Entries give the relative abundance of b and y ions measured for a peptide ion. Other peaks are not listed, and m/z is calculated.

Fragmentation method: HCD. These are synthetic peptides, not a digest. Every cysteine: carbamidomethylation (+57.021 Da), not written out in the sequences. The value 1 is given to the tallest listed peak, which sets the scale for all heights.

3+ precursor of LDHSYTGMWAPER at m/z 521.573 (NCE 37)
(175.1190 0.453) = y(1)
(201.1108 0.172) = y(3)^2
(236.6293 0.037) = y(4)^2
(304.1616 0.107) = y(2)
(366.1772 0.147) = b(3)
(401.2143 1.000) = y(3)
(453.2092 0.118) = b(4)
(472.2514 0.828) = y(4)
(546.2344 0.037) = b(9)^2
(599.2715 0.028) = y(10)^2
(616.2725 0.050) = b(5)
(658.3307 0.569) = y(5)
(774.3417 0.209) = b(7)
(789.3712 0.043) = y(6)
(846.3927 0.046) = y(7)
(905.3822 0.113) = b(8)

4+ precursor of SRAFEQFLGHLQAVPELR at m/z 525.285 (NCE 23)
(175.1190 0.004) = y(1)
(244.1404 0.006) = b(2)
(257.6528 0.310) = y(4)^2
(288.2030 0.073) = y(2)
(296.1479 0.051) = b(5)^2
(315.1775 0.006) = b(3)
(360.1772 0.096) = b(6)^2
(417.2456 0.020) = y(3)
(433.7114 0.049) = b(7)^2
(462.2459 0.068) = b(4)
(472.2457 0.051) = b(12)^3
(490.2534 0.030) = b(8)^2
(495.9247 0.048) = b(13)^3
(503.2842 0.018) = y(13)^3
(514.2984 1.000) = y(4)
(531.8063 0.021) = y(9)^2
(560.3171 0.163) = y(10)^2
(587.2936 0.019) = b(10)^2
(591.2885 0.141) = b(5)
(613.3668 0.018) = y(5)
(616.8591 0.280) = y(11)^2
(643.8356 0.037) = b(11)^2
(684.4039 0.023) = y(6)
(690.3933 0.374) = y(12)^2
(707.8649 0.201) = b(12)^2
(719.3471 0.140) = b(6)
(743.3835 0.948) = b(13)^2
(754.4226 0.049) = y(13)^2
(792.9177 0.108) = b(14)^2
(812.4625 0.028) = y(7)
(866.4155 0.057) = b(7)
(925.5466 0.019) = y(8)

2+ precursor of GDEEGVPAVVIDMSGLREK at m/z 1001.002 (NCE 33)
(147.1128 0.010) = y(1)
(173.0557 0.037) = b(2)
(302.0983 0.059) = b(3)
(431.1409 0.047) = b(4)
(432.2565 0.024) = y(3)
(488.1623 0.102) = b(5)
(545.3406 0.007) = y(4)
(587.2308 0.096) = b(6)
(602.3621 0.027) = y(5)
(623.8448 0.029) = y(11)^2
(659.3634 0.012) = y(12)^2
(689.3940 0.037) = y(6)
(707.8898 0.385) = y(13)^2
(755.3206 0.013) = b(8)
(757.4240 0.019) = y(14)^2
(785.9347 0.008) = y(15)^2
(820.4346 0.205) = y(7)
(854.3890 0.026) = b(9)
(935.4615 0.140) = y(8)
(953.4575 0.008) = b(10)
(1048.5455 0.173) = y(9)
(1147.6140 0.212) = y(10)
(1246.6824 0.077) = y(11)
(1317.7195 0.048) = y(12)
(1414.7722 1.000) = y(13)
(1570.8622 0.027) = y(15)

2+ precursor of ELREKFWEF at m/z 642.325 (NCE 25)
(166.0863 0.083) = y(1)
(243.1339 0.013) = b(2)
(295.1288 0.099) = y(2)
(399.2350 0.046) = b(3)
(402.2242 0.016) = b(6)^2
(481.2082 0.070) = y(3)
(495.2638 0.253) = b(7)^2
(521.2612 0.013) = y(7)^2
(528.2776 0.084) = b(4)
(559.7851 1.000) = b(8)^2
(577.8033 0.356) = y(8)^2
(628.2766 0.036) = y(4)
(656.3726 0.224) = b(5)
(756.3715 0.020) = y(5)
(803.4410 0.287) = b(6)
(885.4141 0.018) = y(6)
(989.5203 0.360) = b(7)
(1041.5153 0.020) = y(7)
(1118.5629 0.042) = b(8)

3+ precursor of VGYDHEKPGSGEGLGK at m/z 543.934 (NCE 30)
(147.1128 0.128) = y(1)
(157.0972 0.106) = b(2)
(204.1343 0.155) = y(2)
(320.1605 0.019) = b(3)
(374.2398 0.067) = y(4)
(401.2087 0.447) = y(9)^2
(415.1956 0.055) = b(7)^2
(435.1874 0.063) = b(4)
(465.2562 0.052) = y(10)^2
(492.2327 0.264) = b(9)^2
(529.7775 0.058) = y(11)^2
(535.7487 0.040) = b(10)^2
(560.3038 0.069) = y(6)
(572.2463 0.035) = b(5)
(598.3069 0.332) = y(12)^2
(628.7808 0.034) = b(12)^2
(647.3359 0.092) = y(7)
(655.8204 0.230) = y(13)^2
(657.2914 0.146) = b(13)^2
(704.3574 0.136) = y(8)
(713.8335 0.082) = b(14)^2
(737.3521 0.257) = y(14)^2
(742.3442 0.116) = b(15)^2
(765.8628 1.000) = y(15)^2
(801.4101 0.311) = y(9)
(829.3839 0.147) = b(7)
(929.5051 0.058) = y(10)
(1058.5476 0.032) = y(11)

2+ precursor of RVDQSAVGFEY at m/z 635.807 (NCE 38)
(182.0812 0.460) = y(1)
(311.1237 0.029) = y(2)
(329.1694 0.039) = b(6)^2
(371.2037 0.328) = b(3)
(499.2623 0.069) = b(4)
(586.2944 0.131) = b(5)
(657.3315 0.655) = b(6)
(756.3999 0.286) = b(7)
(813.4213 1.000) = b(8)
(960.4897 0.240) = b(9)
(1089.5323 0.156) = b(10)

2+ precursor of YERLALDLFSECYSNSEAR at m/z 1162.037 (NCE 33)
(175.1190 0.171) = y(1)
(246.1561 0.236) = y(2)
(293.1132 0.063) = b(2)
(449.2143 0.136) = b(3)
(746.4196 0.057) = b(6)
(861.4465 1.000) = b(7)
(974.5306 0.083) = b(8)
(986.3996 0.139) = y(8)
(1015.9836 0.237) = y(17)^2
(1121.5990 0.102) = b(9)
(1202.4742 0.141) = y(10)
(1337.6736 0.126) = b(11)
(1349.5426 0.097) = y(11)
(1462.6267 0.582) = y(12)
(1577.6537 0.089) = y(13)
(1690.7377 0.060) = y(14)
(1761.7748 0.072) = y(15)

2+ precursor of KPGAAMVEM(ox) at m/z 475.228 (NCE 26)
(166.0532 1.000) = y(1)
(226.1550 0.032) = b(2)
(278.6492 0.004) = b(6)^2
(283.1765 0.006) = b(3)
(295.0958 0.289) = y(2)
(328.1834 0.012) = b(7)^2
(354.2136 0.059) = b(4)
(392.7047 0.025) = b(8)^2
(394.1642 0.078) = y(3)
(425.2507 0.067) = b(5)
(525.2047 0.020) = y(4)
(556.2912 0.265) = b(6)
(596.2418 0.016) = y(5)
(655.3596 0.895) = b(7)
(724.3004 0.007) = y(7)
(784.4022 0.877) = b(8)
(821.3532 0.012) = y(8)

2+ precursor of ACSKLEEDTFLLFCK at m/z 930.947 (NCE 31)
(147.1128 0.161) = y(1)
(232.0750 0.325) = b(2)
(307.1435 1.000) = y(2)
(319.1071 0.191) = b(3)
(447.2020 0.129) = b(4)
(454.2119 0.917) = y(3)
(517.7266 0.027) = b(9)^2
(560.2861 0.390) = b(5)
(567.2960 0.461) = y(4)
(591.2608 0.077) = b(10)^2
(647.8029 0.033) = b(11)^2
(680.3800 0.212) = y(5)
(689.3287 0.198) = b(6)
(771.8973 0.135) = y(12)^2
(815.4133 0.170) = y(13)^2
(818.3713 0.084) = b(7)
(827.4484 0.094) = y(6)
(895.4286 0.064) = y(14)^2
(928.4961 0.175) = y(7)
(933.3982 0.120) = b(8)
(1034.4459 0.070) = b(9)
(1043.5231 0.169) = y(8)
(1172.5657 0.223) = y(9)
(1181.5143 0.156) = b(10)
(1294.5984 0.164) = b(11)
(1301.6083 0.422) = y(10)
(1407.6825 0.076) = b(12)
(1414.6923 0.304) = y(11)

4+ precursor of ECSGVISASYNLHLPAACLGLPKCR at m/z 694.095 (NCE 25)
(175.1190 0.046) = y(1)
(280.6523 0.017) = y(4)^2
(290.0805 0.128) = b(2)
(498.2674 0.027) = y(13)^3
(533.2025 0.045) = b(5)
(560.2973 0.081) = y(4)
(621.8259 0.152) = y(11)^2
(657.3415 0.175) = y(17)^3
(678.3679 0.102) = y(12)^2
(681.0205 0.154) = y(18)^3
(710.0312 1.000) = y(19)^3
(730.4028 0.063) = y(6)
(746.8974 0.078) = y(13)^2
(747.7259 0.896) = y(20)^3
(780.7487 0.056) = y(21)^3
(799.7559 0.096) = y(22)^3
(828.7665 0.232) = y(23)^3
(860.4609 0.063) = y(15)^2
(941.9926 0.061) = y(16)^2
(985.5086 0.071) = y(17)^2
(1021.0272 0.042) = y(18)^2
(1064.5431 0.108) = y(19)^2

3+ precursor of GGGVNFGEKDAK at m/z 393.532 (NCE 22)
(115.0502 0.265) = b(2)
(147.1128 0.056) = y(1)
(172.0717 0.042) = b(3)
(218.1499 0.352) = y(2)
(271.1401 0.069) = b(4)
(324.1716 0.021) = y(6)^2
(333.1768 0.019) = y(3)
(397.7058 0.059) = y(7)^2
(423.7089 0.009) = b(9)^2
(454.7273 0.619) = y(8)^2
(461.2718 0.027) = y(4)
(481.2223 0.020) = b(10)^2
(504.2614 0.308) = y(9)^2
(532.7722 1.000) = y(10)^2
(561.2829 0.094) = y(11)^2
(590.3144 0.011) = y(5)
(647.3359 0.112) = y(6)
(794.4043 0.065) = y(7)
(908.4472 0.057) = y(8)

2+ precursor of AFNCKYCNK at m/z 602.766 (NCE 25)
(147.1128 0.642) = y(1)
(219.1128 0.368) = b(2)
(261.1557 0.250) = y(2)
(493.7128 1.000) = y(7)^2
(567.2469 0.425) = y(8)^2
(584.2497 0.531) = y(4)
(712.3447 0.323) = y(5)
(872.3753 0.379) = y(6)
(986.4183 0.801) = y(7)